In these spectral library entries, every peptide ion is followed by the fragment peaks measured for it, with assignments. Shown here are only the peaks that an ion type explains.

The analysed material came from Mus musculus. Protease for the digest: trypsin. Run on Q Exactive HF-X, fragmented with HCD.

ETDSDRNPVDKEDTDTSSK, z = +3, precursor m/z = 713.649
<peaks>
	1129.473;50% = b(10)
	1125.490;100% = y(10)
	1111.463;20% = b(10)-H2O
	1014.448;40% = b(9)
	1010.464;35% = y(9)
	997.419;11% = b(9)-NH3
	996.431;29% = b(9)-H2O
	954.921;30% = y(17)++
	882.370;92% = y(8)
	818.328;89% = b(7)
	800.316;77% = b(7)-H2O
	707.647;88% = prec-H2O+++
	684.805;17% = b(12)-H2O++
	638.297;40% = y(6)
	563.251;9% = y(10)++
	537.250;10% = y(5)
	505.736;24% = y(9)++
	458.195;16% = b(8)++
	422.225;76% = y(4)
	409.670;13% = b(7)++
	400.664;12% = b(7)-H2O++
	328.116;6% = b(3)-H2O
	321.178;20% = y(3)
	312.158;8% = PVD internal
	244.129;22% = DK internal
	234.145;37% = y(2)
	213.087;19% = b(2)-H2O
	203.103;26% = a(2)
	147.113;36% = y(1)
</peaks>
Confidence: 0.99

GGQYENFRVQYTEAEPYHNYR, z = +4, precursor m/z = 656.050
<peaks>
	1279.578;4% = y(10)
	1178.526;8% = y(9)
	1049.480;17% = y(8)
	978.449;18% = y(7)
	849.401;100% = y(6)
	832.378;7% = y(6)-NH3
	752.346;16% = y(5)
	739.345;14% = y(17)+++
	589.284;26% = y(4)
	525.247;8% = y(8)++
	480.721;10% = y(7)-H2O++
	452.227;11% = y(3)
	425.204;50% = y(6)++
	338.180;3% = y(2)
	302.136;4% = TEA internal
	295.146;11% = y(4)++
	265.118;10% = YT internal
	247.108;16% = YT-H2O internal
	243.109;23% = b(3)
	186.088;7% = GQ internal
</peaks>
Confidence: 0.99

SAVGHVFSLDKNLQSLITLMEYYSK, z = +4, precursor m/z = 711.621
<peaks>
	1147.555;18% = y(9)
	1034.488;83% = y(8)
	1013.500;23% = b(10)
	947.511;21% = b(18)-NH3++
	933.437;40% = y(7)
	820.353;100% = y(6)
	783.904;32% = b(15)-NH3++
	698.365;28% = b(7)
	689.309;49% = y(5)
	560.270;41% = y(4)
	551.296;26% = b(6)
	452.224;8% = b(5)
	424.227;7% = a(5)
	424.156;10% = MEY internal
	397.206;31% = y(3)
	234.146;28% = y(2)
</peaks>
Confidence: 0.99

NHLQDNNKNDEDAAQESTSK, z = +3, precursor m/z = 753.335
<peaks>
	1294.540;30% = y(12)
	1180.488;19% = y(11)
	1003.949;11% = y(18)++
	936.424;29% = y(9)
	836.365;8% = b(7)
	821.393;25% = y(8)
	679.327;12% = y(6)
	608.278;15% = b(5)
	551.263;20% = y(5)
	493.252;10% = b(4)
	422.224;20% = y(4)
	365.193;28% = b(3)
	348.167;8% = b(3)-NH3
	335.193;12% = y(3)
	252.109;100% = b(2)
	251.151;8% = HL internal
	235.083;38% = b(2)-NH3
	234.145;12% = y(2)
</peaks>
Confidence: 0.99